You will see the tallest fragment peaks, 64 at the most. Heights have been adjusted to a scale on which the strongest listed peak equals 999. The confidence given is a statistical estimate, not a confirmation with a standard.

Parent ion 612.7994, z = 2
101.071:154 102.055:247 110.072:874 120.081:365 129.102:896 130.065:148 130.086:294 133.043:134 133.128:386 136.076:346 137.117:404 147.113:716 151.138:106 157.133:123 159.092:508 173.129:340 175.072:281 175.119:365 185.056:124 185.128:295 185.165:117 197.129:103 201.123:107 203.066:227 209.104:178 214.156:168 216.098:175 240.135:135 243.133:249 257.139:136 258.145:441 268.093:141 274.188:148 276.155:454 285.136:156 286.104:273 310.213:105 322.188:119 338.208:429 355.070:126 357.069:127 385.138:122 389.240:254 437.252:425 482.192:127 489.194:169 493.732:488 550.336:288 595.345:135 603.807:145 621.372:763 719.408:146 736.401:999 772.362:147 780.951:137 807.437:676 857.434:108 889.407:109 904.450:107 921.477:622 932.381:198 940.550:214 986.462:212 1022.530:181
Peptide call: DSTNADALYVR
Probability correct: 0.99
Alternatives: nothing close
Cleavages seen: 9 of 10; From protein: DnaJ homolog subfamily C member 7 (DNAJC7, Q99615); Location: 206-216; Precursor neutral mass: 1223.584 Da; Order taken from the database: D1-S2
Assignments:
736.401  y(6)
621.372  y(5)
807.437  y(7)
921.477  y(8)
437.252  y(3)
175.119  y(1)
136.076  imm. Y
550.336  y(4)
175.072  a(2)
286.104  b(3)-H2O
203.066  b(2)
1022.530  y(9)
489.194  b(5)
274.188  y(2)
185.056  b(2)-H2O
904.450  y(8)-NH3

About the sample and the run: The biological material was derived from Homo sapiens. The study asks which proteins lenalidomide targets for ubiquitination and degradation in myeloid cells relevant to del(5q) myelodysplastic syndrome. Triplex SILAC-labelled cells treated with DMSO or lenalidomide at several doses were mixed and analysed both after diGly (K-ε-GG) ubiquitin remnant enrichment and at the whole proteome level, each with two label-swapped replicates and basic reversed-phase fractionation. Experimental condition: extract: whole proteome; method: triplex SILAC (light/medium/heavy), basic reversed-phase fractionation, Q Exactive; silac mix: light DMSO, medium lenalidomide 1 uM, heavy lenalidomide 10 uM; fraction: 11. The method of fragmentation was HCD.